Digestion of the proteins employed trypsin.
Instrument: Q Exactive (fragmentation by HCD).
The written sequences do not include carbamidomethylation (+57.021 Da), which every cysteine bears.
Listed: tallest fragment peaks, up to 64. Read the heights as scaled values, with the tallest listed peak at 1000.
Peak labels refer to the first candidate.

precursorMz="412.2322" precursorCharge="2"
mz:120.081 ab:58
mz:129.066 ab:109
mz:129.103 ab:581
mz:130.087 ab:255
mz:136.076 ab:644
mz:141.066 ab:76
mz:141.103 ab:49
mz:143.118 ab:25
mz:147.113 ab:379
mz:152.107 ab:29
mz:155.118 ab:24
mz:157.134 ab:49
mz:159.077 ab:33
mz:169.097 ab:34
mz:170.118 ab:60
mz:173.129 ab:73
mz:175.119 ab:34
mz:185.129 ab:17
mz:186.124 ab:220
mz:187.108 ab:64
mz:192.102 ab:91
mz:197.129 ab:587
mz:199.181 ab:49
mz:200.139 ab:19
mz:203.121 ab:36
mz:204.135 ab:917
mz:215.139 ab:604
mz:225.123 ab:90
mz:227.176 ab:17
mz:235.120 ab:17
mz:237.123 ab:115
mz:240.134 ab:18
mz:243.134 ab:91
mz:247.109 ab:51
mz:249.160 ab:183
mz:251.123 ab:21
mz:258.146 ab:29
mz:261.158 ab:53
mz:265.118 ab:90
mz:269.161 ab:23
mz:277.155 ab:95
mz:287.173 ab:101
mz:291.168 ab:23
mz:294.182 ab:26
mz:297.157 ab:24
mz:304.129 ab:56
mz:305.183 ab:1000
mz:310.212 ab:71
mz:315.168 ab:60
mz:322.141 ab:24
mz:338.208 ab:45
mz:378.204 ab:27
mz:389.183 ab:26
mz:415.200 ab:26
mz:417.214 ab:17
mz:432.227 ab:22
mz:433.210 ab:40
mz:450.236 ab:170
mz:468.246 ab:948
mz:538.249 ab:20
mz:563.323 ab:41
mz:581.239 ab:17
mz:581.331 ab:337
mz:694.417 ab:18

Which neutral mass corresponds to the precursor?
A neutral mass of 822.450 Da follows from (m/z − 1.00728) × 2.

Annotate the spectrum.
147.113 y1 +K | 204.135 y2 +G | 305.183 y3 +T | 468.246 y4 +Y | 581.331 y5 +I | 291.168 y5 2+ | 694.417 y6 +L | 243.134 b2 +EL | 129.103 y1-H2O | 130.087 y1-NH3 | 186.124 y2-H2O | 187.108 y2-NH3 | 287.173 y3-H2O | 450.236 y4-H2O | 563.323 y5-H2O | 225.123 b2-H2O | 338.208 b3-H2O | 215.139 a2 | 141.066 internal-TG-H2O | 159.077 internal-TG | 199.181 internal-LI-CO | 227.176 internal-LI | 237.123 internal-YT-CO | 247.109 internal-YT-H2O | 249.160 internal-IY-CO | 265.118 internal-YT | 277.155 internal-IY | 304.129 internal-YTG-H2O | 322.141 internal-YTG | 378.204 internal-IYT | 136.076 Y immonium

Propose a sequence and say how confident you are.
{"ELIYTGK": "firm, 99%"}